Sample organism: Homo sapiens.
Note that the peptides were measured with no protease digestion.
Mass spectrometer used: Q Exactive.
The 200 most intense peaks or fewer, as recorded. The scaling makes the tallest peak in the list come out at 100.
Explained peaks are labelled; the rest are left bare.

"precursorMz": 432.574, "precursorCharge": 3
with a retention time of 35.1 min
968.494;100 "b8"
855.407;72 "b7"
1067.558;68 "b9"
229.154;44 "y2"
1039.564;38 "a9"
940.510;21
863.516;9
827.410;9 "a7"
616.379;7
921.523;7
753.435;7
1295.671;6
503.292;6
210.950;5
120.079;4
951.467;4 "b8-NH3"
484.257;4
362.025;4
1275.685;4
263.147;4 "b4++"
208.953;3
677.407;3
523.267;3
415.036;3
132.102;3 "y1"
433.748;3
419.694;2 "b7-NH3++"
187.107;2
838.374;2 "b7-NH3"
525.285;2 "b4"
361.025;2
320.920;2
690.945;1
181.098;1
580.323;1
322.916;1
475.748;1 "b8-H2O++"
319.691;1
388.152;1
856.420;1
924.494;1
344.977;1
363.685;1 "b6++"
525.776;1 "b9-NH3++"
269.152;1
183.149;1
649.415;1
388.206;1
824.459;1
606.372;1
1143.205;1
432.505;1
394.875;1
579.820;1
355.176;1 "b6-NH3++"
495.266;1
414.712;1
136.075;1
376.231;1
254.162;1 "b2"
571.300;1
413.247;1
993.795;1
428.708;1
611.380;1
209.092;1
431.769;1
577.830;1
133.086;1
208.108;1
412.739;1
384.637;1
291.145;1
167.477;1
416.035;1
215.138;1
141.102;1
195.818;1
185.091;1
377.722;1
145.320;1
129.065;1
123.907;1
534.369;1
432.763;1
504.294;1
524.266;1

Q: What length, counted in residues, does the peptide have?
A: 11 residues.

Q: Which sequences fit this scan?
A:
1) RPRDSNELVPL	confident, 99%

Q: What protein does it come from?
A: Neutrophil cytosol factor 2 (NCF2, P19878), residues 395 to 405.